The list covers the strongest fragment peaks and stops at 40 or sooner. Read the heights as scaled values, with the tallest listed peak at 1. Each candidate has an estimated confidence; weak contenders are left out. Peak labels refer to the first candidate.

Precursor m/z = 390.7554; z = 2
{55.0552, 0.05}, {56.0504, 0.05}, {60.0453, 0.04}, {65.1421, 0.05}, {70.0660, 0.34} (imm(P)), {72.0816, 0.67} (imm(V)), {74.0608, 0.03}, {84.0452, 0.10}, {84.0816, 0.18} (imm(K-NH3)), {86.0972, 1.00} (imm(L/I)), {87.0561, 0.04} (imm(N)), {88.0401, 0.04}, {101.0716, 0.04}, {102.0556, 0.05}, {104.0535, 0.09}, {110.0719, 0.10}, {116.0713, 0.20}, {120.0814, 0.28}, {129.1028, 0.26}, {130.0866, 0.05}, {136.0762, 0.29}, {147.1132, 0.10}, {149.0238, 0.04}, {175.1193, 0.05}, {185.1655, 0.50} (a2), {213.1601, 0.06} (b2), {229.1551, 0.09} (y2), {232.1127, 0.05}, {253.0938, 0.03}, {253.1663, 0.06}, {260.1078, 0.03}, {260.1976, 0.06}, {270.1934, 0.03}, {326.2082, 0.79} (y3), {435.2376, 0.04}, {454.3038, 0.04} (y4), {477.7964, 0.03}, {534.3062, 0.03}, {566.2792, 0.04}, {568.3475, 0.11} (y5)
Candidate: VINKPPL
Chance of being right: 0.85
Alternative assignments: anything else, probability 0.15
Modifications: none
Chemical formula: C37H65N9O9
Theoretical neutral mass: 779.4905 Da
Error: +7.3 ppm
Protein's organism: Nematostella vectensis
Observed mass: 779.496 Da

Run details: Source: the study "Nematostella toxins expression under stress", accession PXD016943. The sample was sourced from Nematostella vectensis. The sample: material: whole polyps (3 females pooled); strain: North Carolina population; treatment: control (20 °C, normal conditions). Cleaved with trypsin. Acquired on Q Exactive with HCD.